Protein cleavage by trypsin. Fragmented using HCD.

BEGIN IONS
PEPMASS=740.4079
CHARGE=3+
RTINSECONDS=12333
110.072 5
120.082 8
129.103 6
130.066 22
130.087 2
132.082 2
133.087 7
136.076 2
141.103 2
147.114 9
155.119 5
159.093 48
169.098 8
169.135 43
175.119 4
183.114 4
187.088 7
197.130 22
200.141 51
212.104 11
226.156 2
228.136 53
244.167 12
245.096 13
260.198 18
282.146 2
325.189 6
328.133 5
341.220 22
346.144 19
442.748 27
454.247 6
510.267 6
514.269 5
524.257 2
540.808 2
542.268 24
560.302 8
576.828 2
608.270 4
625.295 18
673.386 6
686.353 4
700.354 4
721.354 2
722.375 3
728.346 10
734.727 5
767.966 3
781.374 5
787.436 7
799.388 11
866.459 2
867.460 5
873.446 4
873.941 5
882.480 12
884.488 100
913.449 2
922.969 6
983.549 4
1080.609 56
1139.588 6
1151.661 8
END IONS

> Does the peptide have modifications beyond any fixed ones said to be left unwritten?
Yes. Reportable: oxidation on M5.

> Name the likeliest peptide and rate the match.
{"NILPM(ox)TPVWAPVPNLNADLK": "99%"}

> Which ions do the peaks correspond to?
129.103 = y1-18, 130.087 = y1-17, 141.103 = int AP-28, 147.114 = y1, 159.093 = W immonium, 169.098 = int AP, 169.135 = int PV-28, 197.130 = int PV, 200.141 = a2, 212.104 = int PN, 228.136 = b2, 245.096 = int PM(ox), 260.198 = y2, 325.189 = int PNL, 328.133 = int PM(ox)T-18, 341.220 = b3, 346.144 = int PM(ox)T, 442.748 = y8(2+), 454.247 = int PVWA, 510.267 = int PNLNA, 540.808 = y10(2+), 542.268 = int PM(ox)TPV, 560.302 = y5, 625.295 = int PNLNAD, 673.386 = y6, 686.353 = b6, 728.346 = int PM(ox)TPVW, 734.727 = p-17(3+), 787.436 = y7, 867.460 = y8-17, 882.480 = b8, 884.488 = y8, 983.549 = y9, 1080.609 = y10, 1139.588 = b10